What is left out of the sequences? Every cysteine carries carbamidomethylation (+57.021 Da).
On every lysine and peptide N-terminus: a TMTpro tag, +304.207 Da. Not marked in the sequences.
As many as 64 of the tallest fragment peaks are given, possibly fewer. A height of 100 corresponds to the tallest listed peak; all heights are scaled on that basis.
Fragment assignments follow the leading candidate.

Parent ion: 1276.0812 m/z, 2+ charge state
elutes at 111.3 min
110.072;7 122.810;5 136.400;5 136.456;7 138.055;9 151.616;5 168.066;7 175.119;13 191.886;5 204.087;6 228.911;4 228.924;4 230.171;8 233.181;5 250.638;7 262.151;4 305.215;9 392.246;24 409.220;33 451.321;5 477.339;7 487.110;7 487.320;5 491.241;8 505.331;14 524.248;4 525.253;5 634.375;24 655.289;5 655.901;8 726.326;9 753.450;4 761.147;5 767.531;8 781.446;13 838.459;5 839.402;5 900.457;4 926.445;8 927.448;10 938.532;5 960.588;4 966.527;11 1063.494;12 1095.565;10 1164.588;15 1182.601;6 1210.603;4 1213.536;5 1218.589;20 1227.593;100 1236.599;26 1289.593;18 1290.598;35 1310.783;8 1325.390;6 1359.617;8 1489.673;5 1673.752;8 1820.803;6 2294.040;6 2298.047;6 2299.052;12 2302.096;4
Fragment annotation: {"175.12": "y1 +R", "262.15": "y2 +S", "409.22": "y3 +F", "524.25": "y4 +D", "655.29": "y5 +M", "726.33": "y6 +A", "839.40": "y7 +L", "926.45": "y8 +S", "1063.49": "y9 +H", "1289.59": "y11 +PE", "392.25": "b1 +S", "505.33": "b2 +I", "634.38": "b3 +E", "781.45": "b4 +F", "838.46": "b5 +G", "966.53": "b6 +Q", "1095.57": "b7 +E", "1359.62": "b9 +S[Phospho]P", "487.32": "b2-H2O", "1164.59": "b8-H3PO4", "477.34": "a2", "753.45": "a4", "938.53": "a6", "110.07": "Imm-H", "305.22": "tag ion"}
Proposed sequence: SIEFGQES[Phospho]PEHSLAMDFSR (prob. 99%)
Mods: phosphorylation on S8 | Chemical formula: C101[13C]7H165N26[15N]2O39PS | Calculated mass: 2550.1423 Da | Precursor error: +2.2 ppm | Backbone bonds with an ion: 18 of 18 | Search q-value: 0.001 | Protein: Microtubule-associated protein 1B (Map1b, P14873) | Position in protein: 1642-1660 | Precursor neutral mass: 2550.148 Da | Termini: one end was not made by the enzyme | Order not fixed by the main ion series: none

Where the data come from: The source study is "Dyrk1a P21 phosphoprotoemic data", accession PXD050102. Sampled organism(s): Mus musculus. Protein cleavage by trypsin. Fragment spectra were generated by HCD and measured on Orbitrap Fusion.